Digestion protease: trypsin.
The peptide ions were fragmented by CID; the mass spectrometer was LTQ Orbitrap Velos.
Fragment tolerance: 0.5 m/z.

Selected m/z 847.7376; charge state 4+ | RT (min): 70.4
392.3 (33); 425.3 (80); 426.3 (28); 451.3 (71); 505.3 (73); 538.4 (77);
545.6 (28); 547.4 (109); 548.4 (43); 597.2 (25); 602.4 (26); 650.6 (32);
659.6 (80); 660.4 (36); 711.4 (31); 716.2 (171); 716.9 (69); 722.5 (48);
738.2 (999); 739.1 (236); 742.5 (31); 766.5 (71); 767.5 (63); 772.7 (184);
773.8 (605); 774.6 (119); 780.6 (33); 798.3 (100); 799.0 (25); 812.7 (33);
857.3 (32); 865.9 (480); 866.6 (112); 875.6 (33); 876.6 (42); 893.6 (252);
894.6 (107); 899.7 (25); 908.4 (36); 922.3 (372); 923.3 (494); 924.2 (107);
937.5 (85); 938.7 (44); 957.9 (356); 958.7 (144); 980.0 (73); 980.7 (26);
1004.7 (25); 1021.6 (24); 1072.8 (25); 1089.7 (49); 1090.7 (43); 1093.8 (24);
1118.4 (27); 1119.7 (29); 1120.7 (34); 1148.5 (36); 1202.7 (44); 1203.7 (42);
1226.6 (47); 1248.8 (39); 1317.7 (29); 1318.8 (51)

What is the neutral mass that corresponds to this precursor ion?
Neutral mass: 3386.921 Da; formula: (m/z − 1.00728) × 4.

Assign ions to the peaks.
451.3: y1
711.4: y3
937.5: y5
738.2: y10^2+
773.8: y11^2+
923.3: y14^2+
392.3: b1
505.3: b2
780.6: b5
893.6: b6
1202.7: b9
1317.7: b10
659.6: b10^2+
716.2: b11^2+
772.7: b12^2+
922.3: b15^2+
957.9: b16^2+
547.4: y6^2+ or y2-NH3
865.9: y13^2+ or b14^2+
894.6: b6 iso1
938.7: y5 iso1
1203.7: b9 iso1

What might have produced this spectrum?
[+304.2054]-SISTSLPVLDLIDAIAPNAVRPEM[+15.9949]IK[+304.2054]
Certainty: 0.99

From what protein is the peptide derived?
Plastin 1 (Pls1, A0A0G2QC04, Rattus norvegicus), residues 554 to 579 (other genes whose proteins hold it: 1).

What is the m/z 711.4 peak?
m/z 711.4 is labelled y3, which refers to the last 3 residues (MIK), charge 1+.